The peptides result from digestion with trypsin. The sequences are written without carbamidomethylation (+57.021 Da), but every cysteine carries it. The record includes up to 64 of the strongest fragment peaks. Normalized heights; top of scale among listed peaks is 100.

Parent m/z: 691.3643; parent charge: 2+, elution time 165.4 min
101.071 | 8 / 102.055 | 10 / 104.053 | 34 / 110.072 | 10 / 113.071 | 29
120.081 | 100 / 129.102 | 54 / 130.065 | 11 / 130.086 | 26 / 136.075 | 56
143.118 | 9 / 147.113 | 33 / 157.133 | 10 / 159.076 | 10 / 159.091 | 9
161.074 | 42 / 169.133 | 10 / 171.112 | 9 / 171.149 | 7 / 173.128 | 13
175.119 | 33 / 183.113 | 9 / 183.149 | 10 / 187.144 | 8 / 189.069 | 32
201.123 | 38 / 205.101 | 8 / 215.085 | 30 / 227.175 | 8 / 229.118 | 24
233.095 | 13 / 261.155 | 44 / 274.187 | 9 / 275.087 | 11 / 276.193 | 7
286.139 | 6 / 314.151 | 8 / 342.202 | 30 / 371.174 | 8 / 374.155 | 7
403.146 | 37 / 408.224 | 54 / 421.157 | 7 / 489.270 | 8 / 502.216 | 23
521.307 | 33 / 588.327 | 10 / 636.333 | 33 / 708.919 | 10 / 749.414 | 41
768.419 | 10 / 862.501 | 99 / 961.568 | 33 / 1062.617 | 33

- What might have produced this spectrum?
  GMMTVLLDIFNK
Confidence: 0.99
Close rivals: none

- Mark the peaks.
  Imm-F 120.081; y7 862.501; y3 408.224; y1-H2O 129.102; y2 261.155; a2 161.074; y6 749.414; internal TV 201.123; b4-H2O 403.146; Imm-M 104.053; y1 147.113; y8 961.568; y9 1062.617; y5 636.333; y4 521.307; b2 189.069; internal LLD 342.202; internal MT-H2O 215.085; y1-NH3 130.086; internal LD 229.118; b5-H2O 502.216; internal TV-CO 173.128; internal MT 233.095; y10-H2O 2+ 588.327; internal TV-H2O 183.113; internal LL 227.175; internal LDIF 489.270; internal MT-CO 205.101; b4 421.157

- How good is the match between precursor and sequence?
  We calculate m/z 691.3645, so the error is -0.3 ppm.

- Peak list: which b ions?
  b2 and b4.

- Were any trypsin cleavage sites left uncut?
  None were missed.